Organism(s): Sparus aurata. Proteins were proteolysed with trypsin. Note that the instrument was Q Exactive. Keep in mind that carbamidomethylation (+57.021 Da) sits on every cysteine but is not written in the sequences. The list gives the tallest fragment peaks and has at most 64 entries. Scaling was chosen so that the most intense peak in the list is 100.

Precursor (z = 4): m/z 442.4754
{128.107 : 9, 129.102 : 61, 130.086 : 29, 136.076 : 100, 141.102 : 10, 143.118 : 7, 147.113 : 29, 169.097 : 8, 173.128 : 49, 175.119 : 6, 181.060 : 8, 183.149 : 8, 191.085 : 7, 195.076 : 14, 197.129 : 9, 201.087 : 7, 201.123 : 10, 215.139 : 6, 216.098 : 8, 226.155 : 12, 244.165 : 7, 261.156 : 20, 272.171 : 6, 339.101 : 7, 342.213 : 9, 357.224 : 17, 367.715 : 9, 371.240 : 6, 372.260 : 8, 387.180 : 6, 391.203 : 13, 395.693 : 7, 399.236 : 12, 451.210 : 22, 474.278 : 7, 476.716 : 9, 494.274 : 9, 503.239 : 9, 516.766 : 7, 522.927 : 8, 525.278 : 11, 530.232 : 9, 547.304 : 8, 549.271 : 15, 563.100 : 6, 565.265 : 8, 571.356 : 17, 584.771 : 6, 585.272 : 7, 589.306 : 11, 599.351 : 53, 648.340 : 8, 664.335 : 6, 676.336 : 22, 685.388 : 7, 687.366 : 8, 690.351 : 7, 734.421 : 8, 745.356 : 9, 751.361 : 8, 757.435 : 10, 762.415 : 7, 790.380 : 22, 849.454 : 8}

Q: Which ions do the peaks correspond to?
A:
- Imm-Y, 136.076
- y1-H2O, 129.102
- b5, 599.351
- a2, 173.128
- y1-NH3, 130.086
- y1, 147.113
- y8, 790.380
- y9-NH3^2, 451.210
- y7, 676.336
- y3, 261.156
- a5, 571.356
- b3, 357.224
- internal-RLE, 399.236
- y6, 589.306
- b2, 201.123
- b13-NH3^2, 745.356
- y10^2, 503.239
- y14^3, 522.927
- internal-SQ, 216.098
- a6, 734.421
- b7, 849.454
- y8^2, 395.693
- b6, 762.415
- y11^2 iso1, 585.272
- y8-NH3^2, 387.180
- y11^2, 584.771

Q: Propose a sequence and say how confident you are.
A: SIRLEYSQNSGRDGGK
How sure: high, 99%
Could also be: none in contention

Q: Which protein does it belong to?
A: Nucleolin (ncl, A0A671Z3U5), residues 513 to 528.

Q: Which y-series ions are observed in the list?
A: y1, y3, y6, y7, y8, y10, y11 and y14.